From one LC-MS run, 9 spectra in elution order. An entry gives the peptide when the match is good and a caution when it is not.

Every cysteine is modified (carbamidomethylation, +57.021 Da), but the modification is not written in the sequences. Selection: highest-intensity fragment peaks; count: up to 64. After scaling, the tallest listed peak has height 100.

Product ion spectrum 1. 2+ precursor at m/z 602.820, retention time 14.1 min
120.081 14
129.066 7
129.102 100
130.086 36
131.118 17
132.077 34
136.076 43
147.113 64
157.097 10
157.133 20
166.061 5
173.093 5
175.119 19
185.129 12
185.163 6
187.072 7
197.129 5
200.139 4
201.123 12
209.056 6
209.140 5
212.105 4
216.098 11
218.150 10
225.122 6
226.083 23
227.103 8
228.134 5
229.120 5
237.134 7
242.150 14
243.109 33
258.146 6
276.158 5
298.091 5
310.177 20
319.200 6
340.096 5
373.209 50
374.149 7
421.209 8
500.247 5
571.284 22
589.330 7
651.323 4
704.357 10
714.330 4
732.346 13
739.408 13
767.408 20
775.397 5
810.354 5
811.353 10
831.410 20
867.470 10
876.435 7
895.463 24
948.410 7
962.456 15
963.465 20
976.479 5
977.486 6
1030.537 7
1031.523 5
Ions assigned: 147.11 is y1; 310.18 is y2; 500.25 is b4; 571.28 is b5; 767.41 is b7; 895.46 is b8; 129.10 is y1-H2O; 130.09 is y1-NH3; 421.21 is y3-NH3; 739.41 is a7; 867.47 is a8; 136.08 is imm(Y)
Match: VRDEAPVQYK
Probability correct: 0.99

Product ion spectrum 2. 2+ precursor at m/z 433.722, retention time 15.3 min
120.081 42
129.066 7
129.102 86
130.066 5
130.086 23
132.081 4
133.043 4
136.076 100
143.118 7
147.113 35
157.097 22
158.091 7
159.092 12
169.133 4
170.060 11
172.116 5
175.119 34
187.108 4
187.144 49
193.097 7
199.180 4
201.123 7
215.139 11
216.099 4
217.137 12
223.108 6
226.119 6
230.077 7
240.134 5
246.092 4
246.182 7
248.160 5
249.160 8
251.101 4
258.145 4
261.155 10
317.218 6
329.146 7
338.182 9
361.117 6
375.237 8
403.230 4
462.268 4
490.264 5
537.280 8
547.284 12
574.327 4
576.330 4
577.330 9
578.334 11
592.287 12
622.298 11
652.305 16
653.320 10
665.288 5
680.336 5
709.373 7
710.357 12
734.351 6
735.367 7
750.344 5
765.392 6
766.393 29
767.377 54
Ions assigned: 175.12 is y1; 403.23 is y3; 680.34 is y5; 187.11 is b2; 158.09 is y1-NH3; 750.34 is y6-NH3; 136.08 is imm(Y)
Match: VSNYIDR
Probability correct: 0.65

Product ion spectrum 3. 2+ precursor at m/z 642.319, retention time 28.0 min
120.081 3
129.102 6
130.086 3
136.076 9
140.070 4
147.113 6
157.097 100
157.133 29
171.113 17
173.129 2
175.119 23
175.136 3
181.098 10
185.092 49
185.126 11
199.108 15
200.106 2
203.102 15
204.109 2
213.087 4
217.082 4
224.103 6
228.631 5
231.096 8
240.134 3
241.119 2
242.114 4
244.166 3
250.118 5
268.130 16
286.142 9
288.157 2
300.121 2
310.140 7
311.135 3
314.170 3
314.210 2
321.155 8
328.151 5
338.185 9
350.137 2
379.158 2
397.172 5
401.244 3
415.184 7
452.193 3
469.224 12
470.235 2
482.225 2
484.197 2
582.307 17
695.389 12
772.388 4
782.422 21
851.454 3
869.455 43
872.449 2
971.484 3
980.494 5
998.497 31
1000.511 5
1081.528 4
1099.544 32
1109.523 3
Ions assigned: 175.12 is y1; 338.19 is y2; 469.22 is y3; 582.31 is y4; 695.39 is y5; 782.42 is y6; 869.46 is y7; 998.50 is y8; 1099.54 is y9; 185.09 is b2; 286.14 is b3; 415.18 is b4; 1109.52 is b10; 321.16 is y2-NH3; 452.19 is y3-NH3; 980.49 is y8-H2O; 1081.53 is y9-H2O; 268.13 is b3-H2O; 397.17 is b4-H2O; 157.10 is a2; 171.11 is PT-CO internal; 181.10 is PT-H2O internal; 199.11 is PT internal; 203.10 is TE-CO internal; 213.09 is TE-H2O internal; 217.08 is ES internal; 231.10 is TE internal; 288.16 is SSI internal; 310.14 is PTE-H2O internal; 314.21 is SIL internal; 328.15 is PTE internal; 136.08 is imm(Y)
Match: SPTESSILMYR
Probability correct: 0.99

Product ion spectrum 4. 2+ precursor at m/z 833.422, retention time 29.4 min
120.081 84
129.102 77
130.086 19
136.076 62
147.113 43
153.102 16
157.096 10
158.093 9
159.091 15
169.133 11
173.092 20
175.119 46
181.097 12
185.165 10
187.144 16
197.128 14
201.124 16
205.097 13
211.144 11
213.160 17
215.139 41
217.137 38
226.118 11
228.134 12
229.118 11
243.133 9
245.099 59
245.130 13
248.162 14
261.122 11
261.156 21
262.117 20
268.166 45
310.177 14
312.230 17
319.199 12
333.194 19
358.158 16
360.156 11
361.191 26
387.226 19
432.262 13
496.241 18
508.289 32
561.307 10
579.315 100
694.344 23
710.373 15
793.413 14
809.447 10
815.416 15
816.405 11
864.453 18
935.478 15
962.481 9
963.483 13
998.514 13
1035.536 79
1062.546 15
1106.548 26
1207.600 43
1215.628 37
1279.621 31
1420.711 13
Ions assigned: 147.11 is y1; 310.18 is y2; 496.24 is y4; 710.37 is y6; 809.45 is y7; 1035.54 is y9; 1279.62 is y11; 173.09 is b2; 387.23 is b4; 129.10 is y1-H2O; 130.09 is y1-NH3; 1215.63 is y11-CH4SO; 268.17 is b3-H2O; 793.41 is b8-CH4SO; 136.08 is imm(Y)
Match: ATITPM(ox)PEVTLGEYK
Probability correct: 0.99

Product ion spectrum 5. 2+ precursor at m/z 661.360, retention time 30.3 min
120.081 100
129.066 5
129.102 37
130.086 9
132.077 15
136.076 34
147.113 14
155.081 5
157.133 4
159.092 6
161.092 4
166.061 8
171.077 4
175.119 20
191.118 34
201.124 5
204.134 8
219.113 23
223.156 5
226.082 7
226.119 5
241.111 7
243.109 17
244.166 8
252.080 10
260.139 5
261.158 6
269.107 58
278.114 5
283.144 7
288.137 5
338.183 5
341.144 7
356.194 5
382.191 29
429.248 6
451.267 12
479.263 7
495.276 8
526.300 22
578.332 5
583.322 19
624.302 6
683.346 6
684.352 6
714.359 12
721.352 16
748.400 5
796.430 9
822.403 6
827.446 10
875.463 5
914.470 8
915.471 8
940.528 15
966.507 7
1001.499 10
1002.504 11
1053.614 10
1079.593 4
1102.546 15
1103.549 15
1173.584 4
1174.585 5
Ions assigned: 147.11 is y1; 204.13 is y2; 429.25 is y5; 526.30 is y6; 583.32 is y7; 714.36 is y8; 827.45 is y9; 940.53 is y10; 1053.61 is y11; 269.11 is b2; 382.19 is b3; 495.28 is b4; 796.43 is b7; 129.10 is y1-H2O; 130.09 is y1-NH3; 875.46 is b8-H2O; 241.11 is a2; 226.12 is PGA internal
Match: MHILLMGPPGAGK
Probability correct: 0.99

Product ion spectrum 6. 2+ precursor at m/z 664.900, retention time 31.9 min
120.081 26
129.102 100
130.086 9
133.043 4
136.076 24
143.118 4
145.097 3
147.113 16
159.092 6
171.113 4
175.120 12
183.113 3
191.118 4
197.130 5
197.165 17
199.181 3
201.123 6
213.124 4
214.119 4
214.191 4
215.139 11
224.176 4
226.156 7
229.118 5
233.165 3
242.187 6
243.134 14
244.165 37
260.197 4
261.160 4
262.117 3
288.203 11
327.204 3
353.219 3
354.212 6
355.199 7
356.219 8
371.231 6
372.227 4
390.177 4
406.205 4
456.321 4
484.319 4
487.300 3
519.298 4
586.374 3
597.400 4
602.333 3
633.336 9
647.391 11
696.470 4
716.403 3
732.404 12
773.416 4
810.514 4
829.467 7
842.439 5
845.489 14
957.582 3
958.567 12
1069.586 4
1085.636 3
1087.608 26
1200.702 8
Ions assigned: 147.11 is y1; 244.17 is y2; 372.23 is y3; 519.30 is y4; 633.34 is y5; 732.40 is y6; 845.49 is y7; 958.57 is y8; 1087.61 is y9; 1200.70 is y10; 242.19 is b2; 371.23 is b3; 484.32 is b4; 597.40 is b5; 696.47 is b6; 810.51 is b7; 957.58 is b8; 1085.64 is b9; 129.10 is y1-H2O; 130.09 is y1-NH3; 226.16 is y2-H2O; 354.21 is y3-H2O; 355.20 is y3-NH3; 224.18 is b2-H2O; 353.22 is b3-H2O; 214.19 is a2; 456.32 is a4; 214.12 is VN internal; 215.14 is IE-CO internal; 243.13 is IE internal; 262.12 is NF internal; 327.20 is LVN internal; 356.22 is IEI internal; 390.18 is NFQ internal; 120.08 is imm(F)
Match: KIEILVNFQPK
Probability correct: 0.99

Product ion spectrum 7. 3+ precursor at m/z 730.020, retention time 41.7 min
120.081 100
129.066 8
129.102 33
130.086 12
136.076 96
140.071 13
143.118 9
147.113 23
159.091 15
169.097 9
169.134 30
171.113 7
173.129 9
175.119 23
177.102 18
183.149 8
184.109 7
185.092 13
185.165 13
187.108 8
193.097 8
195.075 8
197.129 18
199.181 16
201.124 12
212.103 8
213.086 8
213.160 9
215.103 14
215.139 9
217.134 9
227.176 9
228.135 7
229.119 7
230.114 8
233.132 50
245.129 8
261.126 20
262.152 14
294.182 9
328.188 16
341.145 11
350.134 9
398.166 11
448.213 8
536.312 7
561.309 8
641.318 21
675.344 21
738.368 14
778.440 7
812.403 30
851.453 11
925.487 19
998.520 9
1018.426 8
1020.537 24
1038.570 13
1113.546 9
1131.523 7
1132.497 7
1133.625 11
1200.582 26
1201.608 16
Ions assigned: 175.12 is y1; 262.15 is y2; 448.21 is y4; 675.34 is y6; 812.40 is y7; 925.49 is y8; 1038.57 is y9; 230.11 is b2; 212.10 is b2-H2O; 213.09 is b2-NH3; 341.15 is b4-NH3; 398.17 is b5-NH3; 120.08 is imm(F); 136.08 is imm(Y)
Match: QTGAGYFDFYLLHNLGESR
Probability correct: 0.99
Further peaks fit a co-eluting peptide: M(ox)LSDFLTEDVFK (2+, m/z 730.85): 147.11 is y1; 261.13 is b2; 294.18 is y2; 738.37 is y6; 851.45 is y7; 998.52 is y8; 1113.55 is y9; 1200.58 is y10

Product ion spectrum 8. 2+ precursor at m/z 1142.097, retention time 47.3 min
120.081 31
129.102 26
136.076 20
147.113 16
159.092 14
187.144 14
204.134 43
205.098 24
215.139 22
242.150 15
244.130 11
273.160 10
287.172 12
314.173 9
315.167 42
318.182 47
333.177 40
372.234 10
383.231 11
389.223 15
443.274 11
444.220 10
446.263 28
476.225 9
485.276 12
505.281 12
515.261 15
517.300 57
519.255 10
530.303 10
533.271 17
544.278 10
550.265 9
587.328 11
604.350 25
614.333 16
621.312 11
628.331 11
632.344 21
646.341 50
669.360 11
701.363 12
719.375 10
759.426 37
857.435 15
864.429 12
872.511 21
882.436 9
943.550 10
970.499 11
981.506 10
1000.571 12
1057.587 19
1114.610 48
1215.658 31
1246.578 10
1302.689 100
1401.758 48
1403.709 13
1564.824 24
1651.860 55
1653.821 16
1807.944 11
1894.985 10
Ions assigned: 147.11 is y1; 204.13 is y2; 333.18 is y3; 446.26 is y4; 517.30 is y5; 646.34 is y6; 759.43 is y7; 872.51 is y8; 943.55 is y9; 1000.57 is y10; 1057.59 is y11; 1114.61 is y12; 1215.66 is y13; 1302.69 is y14; 1401.76 is y15; 1564.82 is y16; 1651.86 is y17; 1807.94 is y19; 1894.99 is y20; 205.10 is b2; 318.18 is b3; 389.22 is b4; 533.27 is b6; 632.34 is b7; 719.38 is b8; 882.44 is b9; 981.51 is b10; 129.10 is y1-H2O; 315.17 is y3-H2O; 628.33 is y6-H2O; 515.26 is b6-H2O; 614.33 is b7-H2O; 701.36 is b8-H2O; 864.43 is b9-H2O; 505.28 is a6; 604.35 is a7; 242.15 is GLA internal; 244.13 is SGV internal; 314.17 is LEA internal; 120.08 is imm(F); 136.08 is imm(Y)
Match: FGLASGVSYVSTGGGALLEAIEGK
Probability correct: 0.99

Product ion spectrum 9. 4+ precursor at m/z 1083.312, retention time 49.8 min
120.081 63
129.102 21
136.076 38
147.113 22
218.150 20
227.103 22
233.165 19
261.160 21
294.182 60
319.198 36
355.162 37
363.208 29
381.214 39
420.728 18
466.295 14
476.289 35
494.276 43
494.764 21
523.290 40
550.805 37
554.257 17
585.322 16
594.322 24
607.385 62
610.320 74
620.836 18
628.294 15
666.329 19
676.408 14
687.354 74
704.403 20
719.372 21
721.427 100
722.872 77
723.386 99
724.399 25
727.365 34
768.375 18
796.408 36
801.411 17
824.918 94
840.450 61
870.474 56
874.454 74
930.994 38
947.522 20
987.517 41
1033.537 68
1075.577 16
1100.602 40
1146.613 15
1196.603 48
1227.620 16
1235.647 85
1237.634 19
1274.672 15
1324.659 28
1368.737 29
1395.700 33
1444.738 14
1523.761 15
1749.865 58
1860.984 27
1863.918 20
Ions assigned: 147.11 is y1; 218.15 is y2; 319.20 is y3; 523.29 is y5; 610.32 is y6; 870.47 is y8; 1033.54 is y9; 1196.60 is y10; 1324.66 is y11; 1395.70 is y12; 1523.76 is y13; 1749.87 is y15; 1235.65 is y22^2+; 628.29 is b6; 727.37 is b7; 840.45 is b8; 420.73 is b8^2+; 987.52 is b9; 1100.60 is b10; 550.81 is b10^2+; 594.32 is b11^2+; 687.35 is b13^2+; 1444.74 is b14; 722.87 is b14^2+; 796.41 is b15^2+; 824.92 is b16^2+; 874.45 is b17^2+; 1860.98 is b18; 930.99 is b18^2+; 129.10 is y1-H2O; 585.32 is b11-H2O^2+; 620.84 is b12-H2O^2+; 227.10 is PE internal; 233.17 is IF-CO internal; 261.16 is IF internal; 294.18 is PPV internal; 355.16 is PEQ internal; 381.21 is PPVS internal; 554.26 is PEQAQ internal; 607.39 is PPVSIL internal; 120.08 is imm(F); 136.08 is imm(Y)
Match: GPHAHQVIFLSADAFGVLPPVSILNPEQAQYYFLSGFTAK
Probability correct: 0.99

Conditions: Digestion was done with trypsin. Spectra were acquired by HCD fragmentation; the instrument was Q Exactive HF.